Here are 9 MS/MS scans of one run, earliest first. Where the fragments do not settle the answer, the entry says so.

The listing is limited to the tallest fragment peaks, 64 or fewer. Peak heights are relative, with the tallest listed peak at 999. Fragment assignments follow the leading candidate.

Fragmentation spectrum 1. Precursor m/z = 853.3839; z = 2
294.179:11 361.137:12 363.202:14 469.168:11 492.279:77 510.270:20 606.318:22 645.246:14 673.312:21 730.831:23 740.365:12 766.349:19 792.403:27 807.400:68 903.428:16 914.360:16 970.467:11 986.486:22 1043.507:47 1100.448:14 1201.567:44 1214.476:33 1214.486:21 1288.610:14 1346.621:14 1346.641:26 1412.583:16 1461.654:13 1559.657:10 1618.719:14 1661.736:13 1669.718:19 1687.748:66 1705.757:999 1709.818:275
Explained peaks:
y2	294.179
y4	492.279
y5	606.318
y6	792.403
y8	986.486
y9	1043.507
y11	1201.567
y12	1288.610
y13(2+)	673.312
y14(2+)	730.831
y15(2+)	766.349
y16	1618.719
b4	361.137
b11	914.360
b12	1100.448
b13	1214.486
b15	1412.583
b16	1559.657
b8-18	645.246
prec	1705.757
Putative peptide: SSADGSSAGGHWNPTFK
Match probability: 0.99
Chemical formula: C73H104N22O26; Monoisotopic mass: 1704.7492 Da; Error: +2.4 ppm; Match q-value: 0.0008; Protein: Superoxide dismutase [Cu-Zn] (SAMN05444388_102317, A0A1M6XA51); Organism: Flavobacterium johnsoniae; Measured neutral mass: 1704.753 Da; Cleavage: one end was not made by the enzyme; Stretches of unproven order: S7-A8, G10-H11, P14-T15

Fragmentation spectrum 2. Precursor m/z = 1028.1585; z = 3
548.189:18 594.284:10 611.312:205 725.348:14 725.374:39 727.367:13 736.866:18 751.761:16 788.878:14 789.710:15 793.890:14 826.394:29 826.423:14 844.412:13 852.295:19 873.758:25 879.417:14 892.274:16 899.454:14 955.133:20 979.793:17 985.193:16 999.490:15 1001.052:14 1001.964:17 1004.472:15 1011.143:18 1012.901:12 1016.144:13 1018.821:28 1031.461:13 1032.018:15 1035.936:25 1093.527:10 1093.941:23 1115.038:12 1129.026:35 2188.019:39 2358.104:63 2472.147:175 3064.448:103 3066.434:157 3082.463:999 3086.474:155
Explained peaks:
y6	611.312
y7	725.348
y8	826.394
b14(2+)	793.890
b20(2+)	1093.527
b21(2+)	1129.026
b22	2358.104
b23	2472.147
y6-17	594.284
y9-18	879.417
b13-18(2+)	727.367
prec	3082.463
Putative peptide: TTAQIHTNYRDGLDVNSNNAATNPN(-17.03)GVNK
Match probability: 0.15
Competing matches: TTAQIHTNYRDGLDVNSNNAATNPNGVN(-17.03)K (0.15)
Measured neutral mass: 3081.454 Da

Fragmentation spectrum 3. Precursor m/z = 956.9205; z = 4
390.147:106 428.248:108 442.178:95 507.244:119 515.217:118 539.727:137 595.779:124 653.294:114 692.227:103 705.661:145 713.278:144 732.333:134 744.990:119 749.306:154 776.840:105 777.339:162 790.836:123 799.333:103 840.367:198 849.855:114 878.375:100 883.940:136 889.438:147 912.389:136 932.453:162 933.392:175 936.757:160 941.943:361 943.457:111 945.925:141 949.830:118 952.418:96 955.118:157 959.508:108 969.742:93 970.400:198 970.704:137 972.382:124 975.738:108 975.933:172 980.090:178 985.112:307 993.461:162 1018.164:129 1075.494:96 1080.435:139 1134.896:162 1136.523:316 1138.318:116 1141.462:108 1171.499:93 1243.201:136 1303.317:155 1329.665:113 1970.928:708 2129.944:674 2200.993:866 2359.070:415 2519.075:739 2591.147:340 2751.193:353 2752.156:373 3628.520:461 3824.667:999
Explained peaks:
y18(2+)	941.943
y20	2129.944
y21	2200.993
y22(2+)	1136.523
y23	2359.070
y24	2519.075
y24(3+)	840.367
b8	889.438
b12(2+)	653.294
b14(2+)	776.840
y4-18	428.248
y23-17(2+)	1171.499
prec-17(4+)	952.418
int AC(+57.02)SA	390.147
b14(2+) M+1	777.339
Putative peptide: VVGKDEFNNAC(+57.02)AC(+57.02)SAAC(+57.02)SSGAMVFGDVNDKESEVAK isolated at M+1
Match probability: 0.45
Competing matches: VVGKDEFNN(+0.98)AC(+57.02)AC(+57.02)SAAC(+57.02)SSGAMVFGDVNDKESEVAK (0.10)
Measured neutral mass: 3823.653 Da (M+1 peak)

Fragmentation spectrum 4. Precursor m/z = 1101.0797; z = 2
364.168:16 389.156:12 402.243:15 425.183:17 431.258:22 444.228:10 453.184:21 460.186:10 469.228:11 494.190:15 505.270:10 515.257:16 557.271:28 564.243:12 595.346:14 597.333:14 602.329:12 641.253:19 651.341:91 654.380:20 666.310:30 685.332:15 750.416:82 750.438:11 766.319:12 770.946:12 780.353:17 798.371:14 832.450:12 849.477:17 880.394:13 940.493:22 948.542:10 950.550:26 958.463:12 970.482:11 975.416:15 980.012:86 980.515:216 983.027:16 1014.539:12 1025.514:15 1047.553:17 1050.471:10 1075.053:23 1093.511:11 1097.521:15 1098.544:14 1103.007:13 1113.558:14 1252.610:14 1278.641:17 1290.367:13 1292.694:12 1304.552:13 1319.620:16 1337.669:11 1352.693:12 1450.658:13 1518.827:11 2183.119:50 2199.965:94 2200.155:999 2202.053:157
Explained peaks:
y4	431.258
y6	651.341
y7	750.416
y8	849.477
y9	948.542
y18(2+)	980.012
b4	469.228
b7	798.371
b12	1352.693
y8-17	832.450
b6-18	666.310
b7-18	780.353
Putative peptide: LQ(+0.98)PESQNLNEVVVVGYGVQK
Match probability: 0.45
Competing matches: LQPESQN(+0.98)LNEVVVVGYGVQK (0.35); LQPESQNLN(+0.98)EVVVVGYGVQK (0.05)
Protein: TonB-linked outer membrane protein, SusC/RagA family (SAMN05444388_101374, A0A1M5GE35); Organism: Flavobacterium johnsoniae; Measured neutral mass: 2200.145 Da

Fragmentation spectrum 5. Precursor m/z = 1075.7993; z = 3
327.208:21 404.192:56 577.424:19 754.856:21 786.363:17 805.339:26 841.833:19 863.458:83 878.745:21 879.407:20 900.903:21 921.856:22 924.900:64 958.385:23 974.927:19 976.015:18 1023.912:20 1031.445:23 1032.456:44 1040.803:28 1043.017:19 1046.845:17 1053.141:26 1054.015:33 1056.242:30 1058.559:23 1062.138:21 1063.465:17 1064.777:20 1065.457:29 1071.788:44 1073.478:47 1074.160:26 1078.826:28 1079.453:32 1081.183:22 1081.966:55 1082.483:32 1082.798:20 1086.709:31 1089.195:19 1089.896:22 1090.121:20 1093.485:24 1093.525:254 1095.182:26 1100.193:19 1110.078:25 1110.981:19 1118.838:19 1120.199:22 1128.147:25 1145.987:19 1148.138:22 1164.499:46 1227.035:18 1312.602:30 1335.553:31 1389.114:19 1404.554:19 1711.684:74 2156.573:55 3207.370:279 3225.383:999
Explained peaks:
y3	404.192
y9	1063.465
y10	1164.499
y15	1711.684
y17(2+)	958.385
y19(2+)	1079.453
b3	327.208
b14(2+)	786.363
b18(2+)	1031.445
b19(2+)	1081.966
b21(2+)	1145.987
prec	3225.383
Putative peptide: VLNMVHQMDLEGFGN(+0.98)C(+57.02)TNTGAC(+57.02)EIEC(+57.02)PK
Match probability: 0.50
Competing matches: VLNMVHQMDLEGFGNC(+57.02)TN(+0.98)TGAC(+57.02)EIEC(+57.02)PK (0.40)
Protein: Succinate dehydrogenase / fumarate reductase iron-sulfur subunit (SAMN05444388_109144, A0A1M6NXJ4); Organism: Flavobacterium johnsoniae; Measured neutral mass: 3224.376 Da

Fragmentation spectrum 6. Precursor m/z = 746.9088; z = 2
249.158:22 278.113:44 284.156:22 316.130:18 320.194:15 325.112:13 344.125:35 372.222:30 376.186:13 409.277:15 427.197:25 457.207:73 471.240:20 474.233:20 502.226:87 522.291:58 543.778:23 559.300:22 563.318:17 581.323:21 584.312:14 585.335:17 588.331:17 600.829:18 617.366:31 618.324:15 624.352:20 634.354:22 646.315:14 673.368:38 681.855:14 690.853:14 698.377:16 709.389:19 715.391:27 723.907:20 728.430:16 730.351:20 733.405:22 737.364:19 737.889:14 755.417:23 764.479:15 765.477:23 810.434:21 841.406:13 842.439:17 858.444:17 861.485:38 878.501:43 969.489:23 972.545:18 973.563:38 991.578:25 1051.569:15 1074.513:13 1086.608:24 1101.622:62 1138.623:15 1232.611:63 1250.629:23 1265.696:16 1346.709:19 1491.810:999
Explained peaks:
y4	522.291
y7	878.501
y8	991.578
b3	278.113
b5	502.226
b7	730.351
b8	858.444
b10(2+)	543.778
b12	1346.709
y5-18	617.366
y7-17	861.485
y8-18	973.563
y12-18(2+)	709.389
b8-17	841.406
a5	474.233
prec-18(2+)	737.889
Putative peptide: GGYLQ(-17.03)IDKLDFIK
Match probability: 0.60
Measured neutral mass: 1491.803 Da

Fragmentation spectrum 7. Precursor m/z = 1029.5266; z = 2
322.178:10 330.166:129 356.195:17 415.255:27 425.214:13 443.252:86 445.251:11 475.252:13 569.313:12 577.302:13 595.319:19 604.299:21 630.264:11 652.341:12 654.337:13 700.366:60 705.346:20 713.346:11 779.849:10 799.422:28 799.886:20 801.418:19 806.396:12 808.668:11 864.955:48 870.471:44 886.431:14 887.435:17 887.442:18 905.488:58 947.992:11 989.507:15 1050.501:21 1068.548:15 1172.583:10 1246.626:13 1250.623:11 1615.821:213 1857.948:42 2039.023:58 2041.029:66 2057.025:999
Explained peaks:
y6	700.366
y7	799.422
y8	870.471
y15	1615.821
y16(2+)	864.955
y17	1857.948
b3	330.166
b4	443.252
b6	654.337
y15-17(2+)	799.886
a4	415.255
Putative peptide: SIEIPNGNYTVAVSYVGFK
Match probability: 0.90
Chemical formula: C95H144N22O29; Monoisotopic mass: 2057.0470 Da; Error: -4.0 ppm; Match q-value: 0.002; Protein: Outer membrane receptor proteins, mostly Fe transport (SAMN05444388_103133, A0A1M5KNR4); Organism: Flavobacterium johnsoniae; Measured neutral mass: 2057.039 Da; Cleavage: one end was not made by the enzyme; Stretches of unproven order: S1-I2, P5-N6, G7-V11, S14-K19

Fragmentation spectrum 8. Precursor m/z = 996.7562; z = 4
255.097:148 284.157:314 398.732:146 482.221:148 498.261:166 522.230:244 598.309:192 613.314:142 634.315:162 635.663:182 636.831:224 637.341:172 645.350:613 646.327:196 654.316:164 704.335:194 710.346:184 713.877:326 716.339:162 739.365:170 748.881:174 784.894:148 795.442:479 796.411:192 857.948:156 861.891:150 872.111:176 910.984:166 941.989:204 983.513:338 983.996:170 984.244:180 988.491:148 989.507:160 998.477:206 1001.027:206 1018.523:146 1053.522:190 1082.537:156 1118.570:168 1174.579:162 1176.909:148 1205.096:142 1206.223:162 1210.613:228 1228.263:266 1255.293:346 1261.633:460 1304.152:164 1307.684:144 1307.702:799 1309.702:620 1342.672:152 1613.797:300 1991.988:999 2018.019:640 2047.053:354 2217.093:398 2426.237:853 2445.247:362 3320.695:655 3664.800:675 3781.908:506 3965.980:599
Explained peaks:
y7	795.442
y9	983.513
y12	1307.702
y18(2+)	910.984
y20(2+)	1018.523
y32	3320.695
y35(3+)	1228.263
y36	3781.908
b14(2+)	713.877
b20(2+)	1082.537
b22(2+)	1174.579
y12-18(2+)	645.350
y20-18	2018.019
y23-17	2426.237
y35-18	3664.800
b3-18	284.157
b6-18	646.327
b7-17	704.335
b12-17(2+)	598.309
b21-18	2217.093
Putative peptide: TTVTNFGLAHVAN(+0.98)VDPFYNTALAGSNPNLTSPLSFGFK
Match probability: 0.45
Competing matches: TTVTN(+0.98)FGLAHVANVDPFYNTALAGSNPNLTSPLSFGFK (0.25); TTVTNFGLAHVANVDPFYNTALAGSNPNLTSPLSFGFK isolated at M+1 (0.05)
Measured neutral mass: 3982.996 Da

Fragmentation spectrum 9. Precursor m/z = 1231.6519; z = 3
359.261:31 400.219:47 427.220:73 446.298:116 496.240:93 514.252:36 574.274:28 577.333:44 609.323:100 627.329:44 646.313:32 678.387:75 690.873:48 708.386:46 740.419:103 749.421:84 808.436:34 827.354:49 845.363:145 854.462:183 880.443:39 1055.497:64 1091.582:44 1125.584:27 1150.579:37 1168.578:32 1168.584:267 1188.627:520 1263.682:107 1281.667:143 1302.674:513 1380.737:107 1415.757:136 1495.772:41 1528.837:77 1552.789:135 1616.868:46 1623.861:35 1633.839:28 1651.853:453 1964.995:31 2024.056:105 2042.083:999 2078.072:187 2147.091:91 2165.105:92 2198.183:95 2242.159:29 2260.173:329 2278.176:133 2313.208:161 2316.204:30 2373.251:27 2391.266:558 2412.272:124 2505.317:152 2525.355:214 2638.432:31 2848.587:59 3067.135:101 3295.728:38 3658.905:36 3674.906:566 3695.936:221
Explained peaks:
y3	359.261
y4	446.298
y5	577.333
y6	678.387
y7	749.421
y10	1091.582
y11	1188.627
y12	1302.674
y13	1415.757
y13(2+)	708.386
y14	1528.837
y15(2+)	808.436
y19	2042.083
y21	2198.183
y22	2313.208
y23	2412.272
y24	2525.355
y25	2638.432
y27	2848.587
b5	400.219
b10	845.363
b12	1055.497
b13	1168.584
b14	1281.667
b15	1380.737
b16	1495.772
b17	1552.789
b18	1651.853
b21	1964.995
b22	2078.072
b23	2165.105
b24	2278.176
b25	2391.266
b26	2505.317
y19-18	2024.056
b10-18	827.354
b13-18	1150.579
b18-18	1633.839
b23-18	2147.091
b24-18	2260.173
b25-18	2373.251
a18	1623.861
int PTDL	427.220
int PTDLS	514.252
Putative peptide: GAGTIN(+0.98)GSDAPLILVDGVPTDLSLINPNDIATMSVLK
Match probability: 0.90
Chemical formula: C161H270N40O56S; Monoisotopic mass: 3691.9230 Da; Error: +2.9 ppm; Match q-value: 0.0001; Protein: SusC/RagA family TonB-linked outer membrane protein (BKM63_00020, A0A1J7BYC7); Organism: Flavobacterium johnsoniae; Measured neutral mass: 3691.934 Da; Stretches of unproven order: G1-I5, N6-A10, P11-L12, P19-D21, N28-I30, V35-K37

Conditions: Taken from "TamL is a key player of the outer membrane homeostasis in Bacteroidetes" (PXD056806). The sample analysed here came from Flavobacterium johnsoniae. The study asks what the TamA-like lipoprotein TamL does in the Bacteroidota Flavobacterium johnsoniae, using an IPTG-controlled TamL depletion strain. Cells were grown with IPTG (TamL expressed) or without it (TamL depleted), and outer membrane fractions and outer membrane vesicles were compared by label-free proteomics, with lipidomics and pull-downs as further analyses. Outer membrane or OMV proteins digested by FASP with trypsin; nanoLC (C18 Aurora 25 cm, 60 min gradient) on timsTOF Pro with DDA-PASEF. Cleavage enzyme: trypsin. Data were collected on timsTOF Pro.